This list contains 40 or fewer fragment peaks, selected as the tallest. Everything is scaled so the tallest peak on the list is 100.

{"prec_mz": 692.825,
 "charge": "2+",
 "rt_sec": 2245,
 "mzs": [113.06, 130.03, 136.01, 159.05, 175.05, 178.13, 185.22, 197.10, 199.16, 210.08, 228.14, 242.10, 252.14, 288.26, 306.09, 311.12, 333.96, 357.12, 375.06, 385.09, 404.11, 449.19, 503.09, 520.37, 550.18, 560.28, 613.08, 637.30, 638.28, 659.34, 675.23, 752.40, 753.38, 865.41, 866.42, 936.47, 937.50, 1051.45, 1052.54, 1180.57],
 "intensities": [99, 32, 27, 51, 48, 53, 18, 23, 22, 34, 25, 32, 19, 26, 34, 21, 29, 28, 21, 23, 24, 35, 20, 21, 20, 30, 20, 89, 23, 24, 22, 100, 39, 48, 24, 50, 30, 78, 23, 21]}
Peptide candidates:
1) (cam)-M(ox)EDALDSYVIR: 75%
2) M(ox)E(cam)DALDSYVIR: 10%
Same sequence; the site is what is uncertain.
Organism: Rattus norvegicus
Observed mass: 1383.635 Da
Fragment ions under the best match: 136.01 Y immonium, 175.05 y1, 288.26 y2, 306.09 a2, 333.96 b2, 449.19 b3, 503.09 b4-17, 550.18 y4, 637.30 y5, 638.28 y5 13C, 752.40 y6, 753.38 y6 13C, 865.41 y7, 866.42 y7 13C, 936.47 y8, 937.50 y8 13C, 1051.45 y9, 1052.54 y9 13C, 1180.57 y10

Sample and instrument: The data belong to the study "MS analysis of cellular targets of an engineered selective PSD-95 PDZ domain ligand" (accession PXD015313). The sample was prepared from Rattus norvegicus. Digest: trypsin. Instrument and fragmentation method: Orbitrap Fusion Lumos, HCD. Fragment m/z values are accurate only to about 0.5.